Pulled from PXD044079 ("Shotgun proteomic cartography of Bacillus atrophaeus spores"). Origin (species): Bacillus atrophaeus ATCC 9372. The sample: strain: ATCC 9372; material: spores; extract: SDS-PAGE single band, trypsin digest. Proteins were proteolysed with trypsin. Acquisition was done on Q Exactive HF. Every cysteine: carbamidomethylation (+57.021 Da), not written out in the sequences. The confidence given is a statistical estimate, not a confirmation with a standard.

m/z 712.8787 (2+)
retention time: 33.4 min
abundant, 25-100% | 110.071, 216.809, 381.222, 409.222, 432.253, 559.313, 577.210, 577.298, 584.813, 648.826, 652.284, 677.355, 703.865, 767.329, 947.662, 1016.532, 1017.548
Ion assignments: 432.253 -> y3; 1016.532 -> y8; 577.298 -> y9++; 677.355 -> y11++; 409.222 -> b4; 767.329 -> b7; 381.222 -> a4; 703.865 -> parent-H2O++; 110.071 -> immonium H
Proposed peptides:
#1 ASLHNEDLIREK, 0.90
Mods: none
Calculated mass: 1423.7419 Da
Mass error: +0.6 ppm
Intensity explained: 58%
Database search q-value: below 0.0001
Organism: Bacillus atrophaeus
Stretches of unproven order: S2-L3, N5-D7, R10-K12